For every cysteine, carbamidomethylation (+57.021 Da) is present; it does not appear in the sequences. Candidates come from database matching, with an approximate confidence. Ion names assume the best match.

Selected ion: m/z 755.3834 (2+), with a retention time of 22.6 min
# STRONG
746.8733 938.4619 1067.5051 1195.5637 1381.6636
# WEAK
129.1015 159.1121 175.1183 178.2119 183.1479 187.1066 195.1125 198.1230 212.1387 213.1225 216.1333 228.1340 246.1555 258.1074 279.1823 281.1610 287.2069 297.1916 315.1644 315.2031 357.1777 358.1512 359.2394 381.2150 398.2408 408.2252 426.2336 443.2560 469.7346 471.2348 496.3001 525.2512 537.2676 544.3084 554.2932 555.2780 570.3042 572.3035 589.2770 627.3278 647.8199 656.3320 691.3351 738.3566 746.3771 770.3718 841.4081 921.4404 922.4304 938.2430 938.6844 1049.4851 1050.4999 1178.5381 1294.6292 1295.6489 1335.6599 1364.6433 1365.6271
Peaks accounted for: 159.1121 [internal-SV-28]; 175.1183 [y1]; 187.1066 [internal-SV]; 198.1230 [b2-18]; 216.1333 [b2]; 228.1340 [internal-VQ]; 246.1555 [y2]; 258.1074 [internal-QE]; 287.2069 [a3]; 297.1916 [b3-18]; 315.1644 [internal-SVQ]; 315.2031 [b3]; 357.1777 [internal-VQE]; 359.2394 [y3]; 426.2336 [b4-17]; 443.2560 [b4]; 469.7346 [y8^2]; 496.3001 [y4]; 525.2512 [y9-18^2]; 544.3084 [a5]; 554.2932 [b5-18]; 555.2780 [b5-17]; 572.3035 [b5]; 589.2770 [y10-18^2]; 647.8199 [y11^2]; 656.3320 [y5]; 691.3351 [y12^2]; 746.3771 [prec-18^2]; 746.8733 [prec-17^2]; 770.3718 [y6]; 841.4081 [y7]; 921.4404 [y8-17]; 938.4619 [y8]; 1049.4851 [y9-18]; 1067.5051 [y9]; 1178.5381 [y10-17]; 1195.5637 [y10]; 1294.6292 [y11]; 1364.6433 [y12-17]; 1381.6636 [y12]
ID: KSVQEPANCHLAR (0.99)
Theoretical neutral mass: 1508.7518 Da
Error: +0.3 ppm
Intensity explained: 81%
Bond coverage: 12 of 12
Species: Macaca mulatta
Order not fixed by the main ion series: none

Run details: The sample was sourced from Macaca mulatta. Sample conditions: material: depleted plasma; health: cortical injury of primary motor cortex; time: 14 days after injury (before second infusion). Digestion protease: trypsin. Measured on Orbitrap Fusion Lumos (HCD).